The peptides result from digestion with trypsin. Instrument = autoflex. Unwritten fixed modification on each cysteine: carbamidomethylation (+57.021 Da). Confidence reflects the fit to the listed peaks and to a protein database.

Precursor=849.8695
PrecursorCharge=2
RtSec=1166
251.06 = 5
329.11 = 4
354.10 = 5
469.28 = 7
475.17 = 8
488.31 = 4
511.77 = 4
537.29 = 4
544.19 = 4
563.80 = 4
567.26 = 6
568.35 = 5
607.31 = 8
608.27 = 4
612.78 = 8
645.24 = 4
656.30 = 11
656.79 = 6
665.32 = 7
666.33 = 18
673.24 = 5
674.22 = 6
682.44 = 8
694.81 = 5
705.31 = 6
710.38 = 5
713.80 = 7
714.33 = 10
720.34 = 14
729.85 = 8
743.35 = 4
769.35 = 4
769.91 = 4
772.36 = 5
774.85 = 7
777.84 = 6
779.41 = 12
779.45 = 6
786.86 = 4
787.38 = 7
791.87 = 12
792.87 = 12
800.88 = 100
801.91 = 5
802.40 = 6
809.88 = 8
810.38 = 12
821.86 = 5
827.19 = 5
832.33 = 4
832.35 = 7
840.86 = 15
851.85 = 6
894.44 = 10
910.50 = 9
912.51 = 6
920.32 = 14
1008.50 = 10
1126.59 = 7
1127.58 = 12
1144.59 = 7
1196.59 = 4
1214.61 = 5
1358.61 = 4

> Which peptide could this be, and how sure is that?
GSQDSSENDLVRS[Phospho]PK
How sure: very strong

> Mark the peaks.
469.28: y4-H3PO4; 475.17: b5; 544.19: b6-H2O; 563.80: y10-H3PO4++; 567.26: y4; 568.35: y5-H3PO4; 607.31: y11-H3PO4++; 612.78: y10++; 656.30: y11++; 666.33: y5; 673.24: b7-H2O; 674.22: b7-NH3; 713.80: y12++; 772.36: y14-H3PO4++; 777.84: y13++; 779.41: y6; 800.88: parent-H3PO4++; 840.86: parent-H2O++; 894.44: y7; 910.50: y8-H3PO4; 920.32: b9; 1008.50: y8; 1126.59: y10-H3PO4

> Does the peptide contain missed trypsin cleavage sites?
The chain stayed uncut after R12, which makes 1.

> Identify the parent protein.
Villin-like protein (VILL, O15195), residues 761 to 775.

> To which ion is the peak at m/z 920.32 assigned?
m/z 920.32 represents b9, namely the first 9 residues (GSQDSSEND), charge 1+.

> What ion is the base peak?
m/z 800.88 represents parent-H3PO4++, namely the whole peptide after loss of phosphoric acid.